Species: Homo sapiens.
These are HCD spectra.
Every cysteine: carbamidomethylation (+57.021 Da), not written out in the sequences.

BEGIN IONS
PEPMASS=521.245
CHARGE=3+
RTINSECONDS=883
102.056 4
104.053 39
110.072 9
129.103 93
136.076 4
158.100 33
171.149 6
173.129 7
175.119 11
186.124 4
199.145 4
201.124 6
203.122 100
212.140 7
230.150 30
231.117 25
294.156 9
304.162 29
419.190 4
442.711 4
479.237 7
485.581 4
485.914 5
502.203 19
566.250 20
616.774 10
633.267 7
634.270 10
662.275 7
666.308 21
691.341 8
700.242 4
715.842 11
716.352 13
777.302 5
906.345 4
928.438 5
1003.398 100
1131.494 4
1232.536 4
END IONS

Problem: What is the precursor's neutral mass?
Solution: The m/z less the proton mass (1.00728), all multiplied by 3, is 1560.713 Da.

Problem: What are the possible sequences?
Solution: MVVTKPEDNEDER, probability 0.99

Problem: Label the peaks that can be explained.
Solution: 102.06 (Imm-E), 104.05 (Imm-M), 171.15 (VV-CO internal), 173.13 (VT-CO internal), 175.12 (y(1)), 199.15 (VV internal), 201.12 (VT internal), 203.12 (a(2)), 212.14 (TK-H2O internal), 230.15 (TK internal), 231.12 (b(2)), 304.16 (y(2)), 419.19 (y(3)), 502.20 (y(8) 2+), 566.25 (y(9) 2+), 616.77 (y(10) 2+), 662.28 (y(5)), 666.31 (y(11) 2+), 700.24 (PEDNED internal), 715.84 (y(12) 2+), 777.30 (y(6)), 906.35 (y(7)), 1003.40 (y(8)), 1131.49 (y(9)), 1232.54 (y(10))

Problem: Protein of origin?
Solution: Inter-alpha-trypsin inhibitor heavy chain H3 (ITIH3, Q06033), residues 601 to 613.